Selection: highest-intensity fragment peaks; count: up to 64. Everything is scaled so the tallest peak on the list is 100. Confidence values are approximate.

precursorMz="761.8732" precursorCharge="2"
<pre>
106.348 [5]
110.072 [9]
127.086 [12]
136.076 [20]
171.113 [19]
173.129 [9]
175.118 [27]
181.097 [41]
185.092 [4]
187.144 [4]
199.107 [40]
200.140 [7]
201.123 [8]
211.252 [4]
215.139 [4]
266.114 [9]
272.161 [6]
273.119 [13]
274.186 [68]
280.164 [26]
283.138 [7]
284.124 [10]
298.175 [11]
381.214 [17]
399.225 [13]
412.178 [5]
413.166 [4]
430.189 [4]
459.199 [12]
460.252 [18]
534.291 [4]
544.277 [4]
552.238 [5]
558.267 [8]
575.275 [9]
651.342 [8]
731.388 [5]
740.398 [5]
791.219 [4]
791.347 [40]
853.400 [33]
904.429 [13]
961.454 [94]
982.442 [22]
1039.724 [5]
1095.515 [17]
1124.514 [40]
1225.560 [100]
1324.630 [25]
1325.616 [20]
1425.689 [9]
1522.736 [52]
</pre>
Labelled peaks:
ion	m/z
y1 +R	175.118
y2 +V	274.186
y4 +AD	460.252
y5 +D	575.275
y7 +SE	791.347
y8 +L	904.429
y9 +G	961.454
y10 +Y	1124.514
y11 +T	1225.560
y12 +V	1324.630
y13 +T	1425.689
b2 +PT	199.107
b3 +V	298.175
b4 +T	399.225
b2-H2O	181.097
b3-H2O	280.164
b4-H2O	381.214
b5-H2O	544.277
a2	171.113
p	1522.736
internal TV-CO	173.129
internal TV	201.123
imm Y	136.076
Call: PTVTYGLSEDADVR [0.99]
Formula: C65H103N17O25
Error: +0.5 ppm
Share of listed intensity explained: 73%
Bond coverage: 11 of 13
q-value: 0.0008
Organism: Pseudomonas aeruginosa
Neutral mass: 1521.732 Da

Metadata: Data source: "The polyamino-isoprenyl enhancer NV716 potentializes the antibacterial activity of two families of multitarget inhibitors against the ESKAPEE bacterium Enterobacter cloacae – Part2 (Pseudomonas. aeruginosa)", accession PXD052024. The sample analysed here came from Pseudomonas aeruginosa BWHPSA046. Sample details: strain: PAO1; material: total cell lysate; extract: streptavidin enrichment of desthiobiotin-clicked proteins. The peptides result from digestion with trypsin. Measured on Q Exactive Plus. Where isotope peaks gave a fragment's charge, it was converted to its singly charged m/z.